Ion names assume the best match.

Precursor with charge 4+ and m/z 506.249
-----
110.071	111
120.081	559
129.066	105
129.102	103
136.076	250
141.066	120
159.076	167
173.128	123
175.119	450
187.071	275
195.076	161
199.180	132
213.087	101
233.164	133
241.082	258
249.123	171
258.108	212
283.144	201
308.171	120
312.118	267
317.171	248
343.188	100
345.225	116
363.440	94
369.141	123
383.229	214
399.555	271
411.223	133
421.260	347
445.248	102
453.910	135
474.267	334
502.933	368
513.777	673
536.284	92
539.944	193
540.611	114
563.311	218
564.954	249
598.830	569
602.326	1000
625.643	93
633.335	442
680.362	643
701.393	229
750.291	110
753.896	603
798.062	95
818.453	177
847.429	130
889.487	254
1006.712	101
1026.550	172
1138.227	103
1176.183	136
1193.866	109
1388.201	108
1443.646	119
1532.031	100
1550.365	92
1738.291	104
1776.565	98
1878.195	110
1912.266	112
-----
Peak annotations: y1 = 175.119, y4 = 536.284, y5 = 633.335, y5^2 = 317.171, y7 = 818.453, y8 = 889.487, y8^2 = 445.248, y9 = 1026.550, y9^2 = 513.777, y10^2 = 563.311, y11^2 = 598.830, y11^3 = 399.555, y12^2 = 680.362, y12^3 = 453.910, y13^2 = 753.896, y13^3 = 502.933, y15^3 = 564.954, b2-H2O = 241.082, b3-H2O = 312.118, b4-H2O = 369.141, int AG = 129.066, int GE-CO = 159.076, int GE = 187.071, int EAG = 258.108, int AVH = 308.171, imm H = 110.071, imm F = 120.081, imm Y = 136.076
Peptide call: EEAGEFYAVHAGKPFVDR
Reliability: confident, 99%
Competing matches: none close
PTMs: none
Bond coverage: 11 of 17
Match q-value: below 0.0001
Species: Chlamydomonas reinhardtii
Residues whose order the peaks leave open: E1-A3, G4-E5, G12-K13, F15-D17

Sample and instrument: This one is from Chlamydomonas reinhardtii. Sample conditions: material: soluble secretome of mating gametes; extract: SDS-PAGE gel slice, tryptic digest. Cleavage enzyme: trypsin. The spectra were recorded on Orbitrap Fusion.